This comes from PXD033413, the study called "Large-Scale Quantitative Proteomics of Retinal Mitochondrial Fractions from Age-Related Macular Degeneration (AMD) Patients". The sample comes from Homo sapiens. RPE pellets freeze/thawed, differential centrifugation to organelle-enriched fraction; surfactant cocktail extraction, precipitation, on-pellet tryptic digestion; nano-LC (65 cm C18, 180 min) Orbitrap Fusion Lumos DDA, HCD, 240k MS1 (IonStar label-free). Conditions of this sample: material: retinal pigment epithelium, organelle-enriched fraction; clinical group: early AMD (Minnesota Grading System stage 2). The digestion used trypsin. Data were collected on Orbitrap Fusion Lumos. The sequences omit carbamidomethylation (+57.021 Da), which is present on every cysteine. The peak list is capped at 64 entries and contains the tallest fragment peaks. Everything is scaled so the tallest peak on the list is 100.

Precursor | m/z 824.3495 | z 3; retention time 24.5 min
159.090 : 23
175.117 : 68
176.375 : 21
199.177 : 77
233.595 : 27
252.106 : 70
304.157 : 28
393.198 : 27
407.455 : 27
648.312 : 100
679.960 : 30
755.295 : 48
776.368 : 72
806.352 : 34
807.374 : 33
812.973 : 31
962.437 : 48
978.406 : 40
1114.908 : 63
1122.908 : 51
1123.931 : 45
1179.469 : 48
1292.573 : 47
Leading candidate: LLCENHHCDSNEWQCANKR (high, 90%)
Modifications: only the fixed ones
Formula: C99H151N35O34S3
Theoretical neutral mass: 2470.0325 Da
Bond coverage: 5 of 18
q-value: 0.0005
Observed mass: 2470.027 Da
Residues whose order the peaks leave open: L1-E4, N5-D9, S10-E12, W13-Q14, C15-K18
Assigned peaks: 159.090: immonium W, 175.117: y1, 199.177: a2, 252.106: int NH, 648.312: y5, 755.295: b12^2, 978.406: y15^2, 1179.469: b9, 1292.573: y10